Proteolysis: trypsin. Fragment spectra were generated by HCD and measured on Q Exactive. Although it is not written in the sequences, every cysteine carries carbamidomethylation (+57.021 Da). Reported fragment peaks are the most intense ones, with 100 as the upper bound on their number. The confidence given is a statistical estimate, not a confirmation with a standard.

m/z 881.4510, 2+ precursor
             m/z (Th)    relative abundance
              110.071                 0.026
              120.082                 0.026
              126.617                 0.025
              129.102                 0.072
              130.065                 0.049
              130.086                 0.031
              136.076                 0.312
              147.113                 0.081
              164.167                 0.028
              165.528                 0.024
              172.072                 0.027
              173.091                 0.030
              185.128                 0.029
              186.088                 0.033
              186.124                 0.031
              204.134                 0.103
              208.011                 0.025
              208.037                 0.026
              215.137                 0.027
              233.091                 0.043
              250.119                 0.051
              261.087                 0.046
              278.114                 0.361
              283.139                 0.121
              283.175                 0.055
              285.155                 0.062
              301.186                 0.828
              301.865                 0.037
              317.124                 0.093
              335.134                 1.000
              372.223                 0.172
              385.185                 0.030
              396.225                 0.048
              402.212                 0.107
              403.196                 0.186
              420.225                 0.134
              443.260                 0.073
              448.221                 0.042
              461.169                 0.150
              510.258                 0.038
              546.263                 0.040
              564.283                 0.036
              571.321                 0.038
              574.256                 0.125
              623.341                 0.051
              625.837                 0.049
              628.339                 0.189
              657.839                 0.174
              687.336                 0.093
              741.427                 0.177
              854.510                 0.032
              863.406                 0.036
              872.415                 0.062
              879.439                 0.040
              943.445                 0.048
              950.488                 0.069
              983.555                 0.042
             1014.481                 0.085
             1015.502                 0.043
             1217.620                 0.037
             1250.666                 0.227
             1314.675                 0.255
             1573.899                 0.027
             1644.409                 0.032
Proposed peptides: {"YNGLPSM(ox)EILGQAAPGK": "99%"}
Molecular formula: C77H124N20O25S; Calculated monoisotopic mass: 1760.8767 Da; Intensity explained: 78%; Backbone bonds with an ion: 14 of 16; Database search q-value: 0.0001; Observed mass: 1760.887 Da; Order taken from the database: Y1-N2, S6-M7
Fragment matches: 129.10: y1-H2O, 130.09: y1-NH3, 136.08: Imm-Y, 147.11: y1, 172.07: internal NG, 186.09: internal GQ, 186.12: y2-H2O, 204.13: y2, 250.12: a2, 261.09: b2-NH3, 278.11: b2, 283.18: y3-H2O, 285.16: internal NGL, 301.19: y3, 317.12: b3-H2O, 335.13: b3, 372.22: y4, 420.23: a4, 443.26: y5, 448.22: b4, 461.17: internal PSM(ox)E, 571.32: y6, 574.26: internal PSM(ox)EI, 625.84: y13-CH4SO²⁺, 628.34: y7, 657.84: y13²⁺, 687.34: internal PSM(ox)EIL, 741.43: y8, 854.51: y9, 983.56: y10, 1217.62: y12, 1250.67: y13-CH4SO, 1314.68: y13